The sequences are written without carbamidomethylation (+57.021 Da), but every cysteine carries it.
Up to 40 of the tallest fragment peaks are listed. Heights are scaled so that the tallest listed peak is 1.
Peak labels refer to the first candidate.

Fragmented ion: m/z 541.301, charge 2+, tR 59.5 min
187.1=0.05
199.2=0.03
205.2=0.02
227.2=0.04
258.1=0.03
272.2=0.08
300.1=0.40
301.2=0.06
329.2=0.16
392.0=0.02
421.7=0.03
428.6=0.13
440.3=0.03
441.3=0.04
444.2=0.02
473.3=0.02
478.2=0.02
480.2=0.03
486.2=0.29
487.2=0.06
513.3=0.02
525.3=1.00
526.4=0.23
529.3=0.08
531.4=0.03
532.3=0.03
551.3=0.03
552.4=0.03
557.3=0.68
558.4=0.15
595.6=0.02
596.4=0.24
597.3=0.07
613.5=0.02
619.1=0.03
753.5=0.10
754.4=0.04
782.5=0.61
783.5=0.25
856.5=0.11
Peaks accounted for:
m/z 329.2: y3
m/z 525.3: y5
m/z 596.4: y6
m/z 782.5: y7
m/z 300.1: b2
m/z 486.2: b3
m/z 557.3: b4
m/z 753.5: b6
m/z 272.2: a2
m/z 529.3: a4
m/z 487.2: b3 iso1
m/z 526.4: y5 iso1
m/z 558.4: b4 iso1
m/z 597.3: y6 iso1
m/z 754.4: b6 iso1
m/z 783.5: y7 iso1
What it could be:
1. LWWAPVPGR: 0.99
Modified residues: none; Elemental formula: C54H76N14O10; Theoretical neutral mass: 1080.5869 Da; Intensity explained: 83%; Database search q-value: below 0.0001; Source protein: RecBCD enzyme subunit RecB (recB, U1GID2); Position in protein: 714-722; Neutral mass: 1080.587 Da; Order taken from the database: L1-W2, P5-V6, P7-R9

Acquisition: Organism(s): Cutibacterium granulosum DSM 20700. The digestion used trypsin. Note that the data were acquired on Orbitrap Fusion Lumos with CID fragmentation. Fragments were measured at unit resolution, so match them within 0.5 m/z.